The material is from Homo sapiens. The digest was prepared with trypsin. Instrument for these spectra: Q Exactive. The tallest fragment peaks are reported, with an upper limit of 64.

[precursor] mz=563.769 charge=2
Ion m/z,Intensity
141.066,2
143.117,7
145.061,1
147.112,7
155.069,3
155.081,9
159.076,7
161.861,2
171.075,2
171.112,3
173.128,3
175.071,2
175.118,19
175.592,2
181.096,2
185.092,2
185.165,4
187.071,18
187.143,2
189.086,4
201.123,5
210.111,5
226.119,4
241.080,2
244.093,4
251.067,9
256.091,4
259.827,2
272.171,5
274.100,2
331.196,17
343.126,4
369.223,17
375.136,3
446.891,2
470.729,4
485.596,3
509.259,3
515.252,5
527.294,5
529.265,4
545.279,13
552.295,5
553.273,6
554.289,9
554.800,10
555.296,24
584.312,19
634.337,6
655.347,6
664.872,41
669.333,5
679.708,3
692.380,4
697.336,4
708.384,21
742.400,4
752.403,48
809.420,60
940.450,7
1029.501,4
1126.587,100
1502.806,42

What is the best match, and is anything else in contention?
* GEMGPAGPTGPR | confident

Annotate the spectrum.
* 159.076 = a2
* 175.118 = y1
* 187.071 = b2
* 226.119 = int GPA
* 272.171 = y2
* 375.136 = b4
* 470.729 = y10 2+
* 527.294 = y5
* 584.312 = y6
* 655.347 = y7
* 752.403 = y8
* 809.420 = y9
* 940.450 = y10

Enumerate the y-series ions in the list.
y1, y2, y5, y6, y7, y8, y9 and y10.

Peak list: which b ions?
b2 and b4.

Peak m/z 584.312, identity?
The peak at m/z 584.312 is y6: the last 6 residues (GPTGPR), charge 1+.

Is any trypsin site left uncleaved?
Zero missed sites.